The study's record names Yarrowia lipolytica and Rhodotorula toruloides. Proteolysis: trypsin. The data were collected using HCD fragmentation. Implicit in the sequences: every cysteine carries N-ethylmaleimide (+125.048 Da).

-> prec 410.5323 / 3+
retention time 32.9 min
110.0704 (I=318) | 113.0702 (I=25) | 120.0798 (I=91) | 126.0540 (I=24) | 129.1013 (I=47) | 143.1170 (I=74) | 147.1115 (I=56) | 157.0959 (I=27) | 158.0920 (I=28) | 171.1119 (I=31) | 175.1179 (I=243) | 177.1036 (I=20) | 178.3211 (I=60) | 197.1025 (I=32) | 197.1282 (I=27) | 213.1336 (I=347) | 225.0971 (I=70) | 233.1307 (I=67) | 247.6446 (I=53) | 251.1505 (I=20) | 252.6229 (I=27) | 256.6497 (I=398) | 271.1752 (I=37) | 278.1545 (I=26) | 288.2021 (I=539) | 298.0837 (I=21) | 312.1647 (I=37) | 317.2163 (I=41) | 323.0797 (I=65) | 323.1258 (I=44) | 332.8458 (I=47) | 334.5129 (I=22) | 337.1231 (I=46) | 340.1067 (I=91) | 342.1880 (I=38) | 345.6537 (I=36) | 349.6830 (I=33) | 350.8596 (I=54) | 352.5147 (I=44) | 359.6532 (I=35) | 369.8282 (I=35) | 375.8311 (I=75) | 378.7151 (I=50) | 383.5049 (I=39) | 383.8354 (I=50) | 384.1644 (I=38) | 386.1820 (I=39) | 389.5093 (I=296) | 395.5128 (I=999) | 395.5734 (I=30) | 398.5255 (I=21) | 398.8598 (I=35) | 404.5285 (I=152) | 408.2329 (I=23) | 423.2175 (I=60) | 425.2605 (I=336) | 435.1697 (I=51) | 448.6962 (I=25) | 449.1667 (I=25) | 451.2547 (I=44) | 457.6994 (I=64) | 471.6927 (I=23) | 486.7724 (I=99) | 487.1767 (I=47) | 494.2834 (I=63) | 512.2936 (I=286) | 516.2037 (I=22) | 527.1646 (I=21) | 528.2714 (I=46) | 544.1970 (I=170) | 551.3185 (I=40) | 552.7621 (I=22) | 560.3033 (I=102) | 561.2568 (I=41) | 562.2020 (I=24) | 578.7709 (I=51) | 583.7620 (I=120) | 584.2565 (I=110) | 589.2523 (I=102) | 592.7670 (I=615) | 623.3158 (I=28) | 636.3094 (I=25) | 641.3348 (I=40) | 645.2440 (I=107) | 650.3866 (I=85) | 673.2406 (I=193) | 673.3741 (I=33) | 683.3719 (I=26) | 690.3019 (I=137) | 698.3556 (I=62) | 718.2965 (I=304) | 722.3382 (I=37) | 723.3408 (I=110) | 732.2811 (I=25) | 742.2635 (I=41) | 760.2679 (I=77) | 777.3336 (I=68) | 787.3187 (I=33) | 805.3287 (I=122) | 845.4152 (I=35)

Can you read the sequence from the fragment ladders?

For the precursor at m/z 410.5323 in charge state 3+, the neutral mass is 1228.575 Da.

y ions, from the C-terminus, starting at water plus a proton (19.018):
y1 175.1179: +156.1001 = R
y2 288.2021: +113.0842 = L/I
y3 425.2605: +137.0584 = H
y4 512.2936: +87.0331 = S
y5 641.3348: +129.0412 = E
y6 698.3556: +57.0208 = G
y7 845.4152: +147.0596 = F
MH+ exceeds the last y ion by 384.17, corresponding to perhaps C(+125.05) + R (order unknown)

b ions in order from the N-terminus, measured from a proton (1.007):
b 589.2523: +588.2450 = unidentified residues
b 718.2965: +129.0442 = E
b 805.3287: +87.0322 = S
From the last b ion to the whole peptide (MH+, less water): 406.24 = unidentified residues

That gives <384.17>FGESHLR; these steps do not settle the rest. Mass does not tell L from I, so L stands for either.

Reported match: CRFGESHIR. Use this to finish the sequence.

C[+125.0477]R weighs 384.158, for the gap of 384.17.
Whole peptide: calculated 1228.577 Da, measured 1228.575.

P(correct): 99%
Matched peaks:
y2+: 288.2021
y4++: 256.6497
y3++: 213.1336
y3+: 425.2605
imm. H: 110.0704
b5+: 718.2965
y4+: 512.2936
y1+: 175.1179
prec-H2O+++: 404.5285
a5+: 690.3019
b6+: 805.3287
b4+: 589.2523
imm. F: 120.0798
int SH: 225.0971
a6+: 777.3336
y4-H2O+: 494.2834
y6+: 698.3556
y7++: 423.2175
y4-H2O++: 247.6446
a4+: 561.2568
y5+: 641.3348
y5-H2O++: 312.1647
y2-NH3+: 271.1752
b5++: 359.6532
y7+: 845.4152
y6++: 349.6830
b6-H2O+: 787.3187
int SH-CO: 197.1025
y5-H2O+: 623.3158
y1-NH3+: 158.0920
b7++: 471.6927
y3-NH3+: 408.2329
y8+++: 334.5129
int HI: 251.1505